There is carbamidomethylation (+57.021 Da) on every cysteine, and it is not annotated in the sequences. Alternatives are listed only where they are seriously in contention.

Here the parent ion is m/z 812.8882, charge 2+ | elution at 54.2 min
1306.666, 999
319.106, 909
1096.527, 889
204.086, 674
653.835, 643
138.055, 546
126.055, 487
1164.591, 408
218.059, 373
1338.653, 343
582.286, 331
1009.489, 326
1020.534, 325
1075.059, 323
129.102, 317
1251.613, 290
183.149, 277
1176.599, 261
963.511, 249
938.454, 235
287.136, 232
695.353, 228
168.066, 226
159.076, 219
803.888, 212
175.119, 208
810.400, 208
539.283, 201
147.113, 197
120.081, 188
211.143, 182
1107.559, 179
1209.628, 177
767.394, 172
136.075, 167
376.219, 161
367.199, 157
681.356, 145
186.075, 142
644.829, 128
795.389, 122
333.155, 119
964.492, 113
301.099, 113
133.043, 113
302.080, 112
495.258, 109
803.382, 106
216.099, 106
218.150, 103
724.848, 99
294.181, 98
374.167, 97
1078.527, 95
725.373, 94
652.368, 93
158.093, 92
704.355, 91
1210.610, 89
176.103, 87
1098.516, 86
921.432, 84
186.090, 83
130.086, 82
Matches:
- CGTPLSAQEVSQGYK - 0.99
Mods: only the fixed ones
Error: +3.4 ppm
Share of listed intensity explained: 53%
Bonds covered: 11 of 14
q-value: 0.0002
Order not fixed by the main ion series: C1-G2, P4-L5, G13-Y14
Labelled peaks: 147.113 (y1), 367.199 (y3), 495.258 (y4), 582.286 (y5), 681.356 (y6), 810.400 (y7), 938.454 (y8), 1009.489 (y9), 1096.527 (y10), 1306.666 (y12), 653.835 (y12^2), 704.355 (y13^2), 218.059 (b2), 319.106 (b3), 129.102 (y1-H2O), 130.086 (y1-NH3), 921.432 (y8-NH3), 1078.527 (y10-H2O), 644.829 (y12-H2O^2), 695.353 (y13-H2O^2), 301.099 (b3-H2O), 133.043 (a1), 803.888 (precursor-H2O^2), 159.076 (int. GT), 183.149 (int. PL-CO), 211.143 (int. PL), 216.099 (int. SQ), 287.136 (int. SAQ), 136.075 (immonium Y)

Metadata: The proteins were cleaved with trypsin.